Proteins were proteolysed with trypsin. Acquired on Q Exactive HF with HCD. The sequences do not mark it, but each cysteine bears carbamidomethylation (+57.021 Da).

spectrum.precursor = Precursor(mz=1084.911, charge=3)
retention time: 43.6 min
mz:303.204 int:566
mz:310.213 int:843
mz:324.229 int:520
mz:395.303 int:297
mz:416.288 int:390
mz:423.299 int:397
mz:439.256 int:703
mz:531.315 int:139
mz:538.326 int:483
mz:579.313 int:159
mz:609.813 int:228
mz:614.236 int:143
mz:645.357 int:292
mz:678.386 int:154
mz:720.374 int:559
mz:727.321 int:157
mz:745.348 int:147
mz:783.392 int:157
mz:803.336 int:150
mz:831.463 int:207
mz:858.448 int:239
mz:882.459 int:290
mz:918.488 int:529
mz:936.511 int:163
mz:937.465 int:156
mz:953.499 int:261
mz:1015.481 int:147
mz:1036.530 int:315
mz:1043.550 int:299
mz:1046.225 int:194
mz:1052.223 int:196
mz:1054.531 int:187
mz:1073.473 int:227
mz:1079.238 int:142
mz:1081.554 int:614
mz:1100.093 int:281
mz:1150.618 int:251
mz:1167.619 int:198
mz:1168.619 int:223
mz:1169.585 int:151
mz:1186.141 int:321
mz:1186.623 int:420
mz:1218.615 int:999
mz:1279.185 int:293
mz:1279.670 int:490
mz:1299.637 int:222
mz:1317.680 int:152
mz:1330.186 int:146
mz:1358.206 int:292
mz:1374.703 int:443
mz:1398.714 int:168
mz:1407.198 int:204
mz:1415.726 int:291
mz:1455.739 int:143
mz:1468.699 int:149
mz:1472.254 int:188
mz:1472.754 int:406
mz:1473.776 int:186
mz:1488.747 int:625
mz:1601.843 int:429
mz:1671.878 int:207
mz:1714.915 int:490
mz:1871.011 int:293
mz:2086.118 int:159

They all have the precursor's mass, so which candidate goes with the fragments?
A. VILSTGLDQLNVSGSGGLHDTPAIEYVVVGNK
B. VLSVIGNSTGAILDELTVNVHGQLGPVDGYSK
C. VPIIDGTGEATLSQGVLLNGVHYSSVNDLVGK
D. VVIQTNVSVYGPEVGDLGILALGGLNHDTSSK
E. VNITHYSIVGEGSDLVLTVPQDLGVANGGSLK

C
Matched b and y fragment ions: 2 for A, 0 for B, 31 for C, 2 for D and 1 for E.

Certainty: 99%
Identified fragments: 303.204 (y3); 310.213 (b3); 324.229 (PII internal); 395.303 (a4); 416.288 (y4); 423.299 (b4); 439.256 (PIID internal); 531.315 (y5); 538.326 (b5); 609.813 (y11++); 645.357 (y6); 678.386 (b7-H2O); 831.463 (y8); 882.459 (b9); 918.488 (y9); 953.499 (b10); 1036.530 (b11-H2O); 1043.550 (y20++); 1054.531 (b11); 1079.238 (parent-NH3+++); 1081.554 (y10); 1100.093 (y21++); 1150.618 (y22++); 1167.619 (b12); 1168.619 (b12 isotope); 1186.141 (y23++); 1218.615 (y11); 1279.185 (y25++); 1317.680 (y12); 1358.206 (y27++); 1374.703 (y13); 1407.198 (y28-NH3++); 1415.726 (y28++); 1472.254 (y29++); 1472.754 (y29++ isotope); 1488.747 (y14); 1601.843 (y15); 1714.915 (y16); 1871.011 (y18); 2086.118 (y20)